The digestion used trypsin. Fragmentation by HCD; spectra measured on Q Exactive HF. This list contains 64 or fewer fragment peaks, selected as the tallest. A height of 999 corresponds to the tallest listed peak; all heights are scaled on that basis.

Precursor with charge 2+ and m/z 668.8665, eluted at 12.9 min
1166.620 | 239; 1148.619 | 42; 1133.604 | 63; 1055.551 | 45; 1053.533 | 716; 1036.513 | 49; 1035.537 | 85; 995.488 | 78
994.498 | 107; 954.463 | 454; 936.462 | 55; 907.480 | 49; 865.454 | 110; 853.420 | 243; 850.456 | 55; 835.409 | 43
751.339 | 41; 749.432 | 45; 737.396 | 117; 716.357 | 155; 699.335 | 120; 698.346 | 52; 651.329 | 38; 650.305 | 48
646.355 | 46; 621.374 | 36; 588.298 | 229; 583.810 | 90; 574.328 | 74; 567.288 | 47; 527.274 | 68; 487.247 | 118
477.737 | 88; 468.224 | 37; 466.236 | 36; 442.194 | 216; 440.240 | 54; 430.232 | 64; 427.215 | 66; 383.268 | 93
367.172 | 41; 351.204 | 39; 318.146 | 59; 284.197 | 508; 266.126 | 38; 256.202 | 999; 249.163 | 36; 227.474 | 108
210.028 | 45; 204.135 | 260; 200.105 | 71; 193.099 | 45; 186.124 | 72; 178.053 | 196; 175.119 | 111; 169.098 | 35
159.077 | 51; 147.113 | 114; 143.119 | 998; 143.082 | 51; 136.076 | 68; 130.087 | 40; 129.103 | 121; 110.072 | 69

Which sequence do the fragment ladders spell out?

The precursor at m/z 668.8665 with charge 2+ has a neutral mass of 1335.718 Da.

Starting from water plus a proton (19.018), the y series reads from the C-terminus:
y1 147.113: +128.095 = K
y2 204.135: +57.022 = G
y4 430.232: +226.097 = a gap consistent with E + P
y5 487.247: +57.015 = G
y6 588.298: +101.051 = T
y7 716.357: +128.059 = Q
y8 853.420: +137.063 = H
y9 954.463: +101.043 = T
y10 1053.533: +99.070 = V
y11 1166.620: +113.087 = L/I
Delta mass, final y ion to intact peptide (MH+): 170.11 = L/I with the terminal +57.02

b ladder as read from the N-terminus, with a proton (1.007) as the base:
b(n) 284.197: +283.190 = an unread stretch
b(n) 383.268: +99.071 = V
b(n) 621.374: +238.106 = a gap consistent with H + T
b(n) 749.432: +128.058 = Q
b(n) 1133.604: +384.172 = an unread stretch
Delta mass, final b ion to full peptide (MH+ minus water): 185.11 = a gap consistent with G + K

What the steps support is (cam)-LLVTHQTG(226.097 Da)GK; they leave the rest open. Read L as L or I.

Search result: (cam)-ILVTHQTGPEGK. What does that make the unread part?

Gap 226.097 -> PE (226.095)
The peptide's calculated mass is 1335.715 Da.

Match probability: 85%
Assignments:
* 110.072 = imm(H)
* 129.103 = y1-H2O+
* 130.087 = y1-NH3+
* 143.119 = a1+
* 147.113 = y1+
* 159.077 = internal TG
* 186.124 = y2-H2O+
* 204.135 = y2+
* 256.202 = a2+
* 266.126 = internal HQ
* 284.197 = b2+
* 367.172 = internal THQ
* 383.268 = b3+
* 427.215 = y8++
* 430.232 = y4+
* 468.224 = internal THQT
* 477.737 = y9++
* 487.247 = y5+
* 527.274 = y10++
* 583.810 = y11++
* 588.298 = y6+
* 621.374 = b5+
* 698.346 = y7-H2O+
* 699.335 = y7-NH3+
* 716.357 = y7+
* 749.432 = b6+
* 835.409 = y8-H2O+
* 853.420 = y8+
* 936.462 = y9-H2O+
* 954.463 = y9+
* 1035.537 = y10-H2O+
* 1036.513 = y10-NH3+
* 1053.533 = y10+
* 1133.604 = b10+
* 1148.619 = y11-H2O+
* 1166.620 = y11+